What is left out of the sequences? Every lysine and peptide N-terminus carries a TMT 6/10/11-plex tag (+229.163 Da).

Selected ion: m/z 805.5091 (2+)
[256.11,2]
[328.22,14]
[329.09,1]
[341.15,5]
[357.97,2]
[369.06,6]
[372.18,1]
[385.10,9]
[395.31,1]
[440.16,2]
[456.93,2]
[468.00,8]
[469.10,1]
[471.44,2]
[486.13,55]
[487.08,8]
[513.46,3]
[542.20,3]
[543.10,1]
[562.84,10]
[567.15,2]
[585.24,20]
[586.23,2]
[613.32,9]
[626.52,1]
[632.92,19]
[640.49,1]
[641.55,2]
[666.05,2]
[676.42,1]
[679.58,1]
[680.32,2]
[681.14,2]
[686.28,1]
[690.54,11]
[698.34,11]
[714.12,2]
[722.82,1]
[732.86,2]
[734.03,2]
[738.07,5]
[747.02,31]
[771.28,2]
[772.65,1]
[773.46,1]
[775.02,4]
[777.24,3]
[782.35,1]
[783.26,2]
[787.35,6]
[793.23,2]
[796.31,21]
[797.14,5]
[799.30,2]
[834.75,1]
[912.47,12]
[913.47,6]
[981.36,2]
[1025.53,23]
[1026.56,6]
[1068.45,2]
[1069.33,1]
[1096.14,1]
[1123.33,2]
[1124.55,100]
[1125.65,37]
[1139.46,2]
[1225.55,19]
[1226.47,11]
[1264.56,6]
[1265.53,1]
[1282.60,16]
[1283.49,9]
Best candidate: QLASGLLLVTGPLV
Confidence in the match: 99%
Theoretical neutral mass: 1609.0017 Da
Mass error: +1.2 ppm
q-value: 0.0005
From protein: Large ribosomal subunit protein eL6 (RPL6, Q02878)
Measured neutral mass: 1609.004 Da
Cleavage: one end was not made by the enzyme
Stretches of unproven order: Q1-A3, S4-L6, P12-V14
Fragment ions: [(328.22, "y3"), (385.10, "y4"), (486.13, "y5"), (585.24, "y6"), (698.34, "y7"), (1068.45, "y11"), (542.20, "b3"), (799.30, "b6"), (912.47, "b7"), (1025.53, "b8"), (1124.55, "b9"), (1225.55, "b10"), (1282.60, "b11"), (567.15, "y6-H2O"), (1264.56, "b11-H2O"), (796.31, "precursor-H2O++"), (487.08, "y5 M+1"), (543.10, "b3 M+1"), (586.23, "y6 M+1"), (913.47, "b7 M+1"), (1026.56, "b8 M+1"), (1069.33, "y11 M+1"), (1125.65, "b9 M+1"), (1226.47, "b10 M+1"), (1265.53, "b11-H2O M+1"), (1283.49, "b11 M+1")]

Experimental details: The biological source of the sample is Homo sapiens. Experimental condition: strain: WM3918; material: melanoma cells; genotype: CRKL overexpression; extract: anti-V5 immunoprecipitation; multiplexed groups: V5-tagged CRKL bait (6 replicates) and untagged CRKL control (5 replicates). The digest was prepared with trypsin. Instrument = Orbitrap Fusion Lumos; fragmentation = CID. The fragment scans are low resolution (about ±0.5 m/z).